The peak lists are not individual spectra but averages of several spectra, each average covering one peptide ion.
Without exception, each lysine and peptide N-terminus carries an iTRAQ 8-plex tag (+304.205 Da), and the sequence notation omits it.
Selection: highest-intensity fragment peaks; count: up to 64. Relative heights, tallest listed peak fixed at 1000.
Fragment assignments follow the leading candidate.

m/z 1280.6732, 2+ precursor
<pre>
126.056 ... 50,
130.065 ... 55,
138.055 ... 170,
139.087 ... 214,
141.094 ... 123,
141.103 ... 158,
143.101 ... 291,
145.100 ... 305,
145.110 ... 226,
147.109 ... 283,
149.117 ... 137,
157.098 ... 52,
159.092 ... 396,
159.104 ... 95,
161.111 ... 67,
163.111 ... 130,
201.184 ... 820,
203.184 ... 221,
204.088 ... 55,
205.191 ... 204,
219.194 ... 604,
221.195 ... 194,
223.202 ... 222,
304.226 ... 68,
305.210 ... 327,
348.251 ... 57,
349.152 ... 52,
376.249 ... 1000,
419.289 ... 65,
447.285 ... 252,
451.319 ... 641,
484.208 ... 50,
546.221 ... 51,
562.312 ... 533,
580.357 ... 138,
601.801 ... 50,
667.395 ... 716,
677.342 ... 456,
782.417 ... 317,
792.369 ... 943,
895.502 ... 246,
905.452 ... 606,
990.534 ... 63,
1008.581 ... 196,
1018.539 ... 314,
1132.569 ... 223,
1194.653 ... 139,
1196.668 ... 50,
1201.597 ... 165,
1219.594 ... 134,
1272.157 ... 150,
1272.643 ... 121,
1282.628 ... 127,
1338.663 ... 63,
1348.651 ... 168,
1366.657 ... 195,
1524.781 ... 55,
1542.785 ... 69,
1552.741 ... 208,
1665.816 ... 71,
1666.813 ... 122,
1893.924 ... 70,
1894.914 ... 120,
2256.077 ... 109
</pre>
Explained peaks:
y1 +K	451.319
y2 +E	580.357
y3 +S	667.395
y4 +D	782.417
y5 +L	895.502
y6 +L	1008.581
y7 +W	1194.653
y10 +NSF	1542.785
b1 +A	376.249
b2 +A	447.285
b3 +N(deam)	562.312
b4 +D	677.342
b5 +D	792.369
b6 +L	905.452
b7 +L	1018.539
b8 +N	1132.569
b9 +S	1219.594
b10 +F	1366.657
b11 +W	1552.741
b12 +L	1665.816
b14 +LD	1893.924
y10-H2O	1524.781
b9-H2O	1201.597
b10-H2O	1348.651
a1	348.251
a2	419.289
a7	990.534
a10	1338.663
parent-NH3^2	1272.157
internal NSF	349.152
imm(W)	159.092
tag ion	305.210
parent-NH3^2 M+1	1272.643
b12 M+1	1666.813
b14 M+1	1894.914
Leading candidate: AAN(deam)DDLLNSFWLLDSEK
Confidence: very strong
Elemental formula: C101[13C]14H178N26[15N]2O37; Cleavages seen: 16 of 16; Protein match: Autonomous glycyl radical cofactor (grcA, P68066); Protein positions: 10-26; Residues whose order the peaks leave open: none

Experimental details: Source organism: Escherichia coli. Peptides were fragmented with HCD.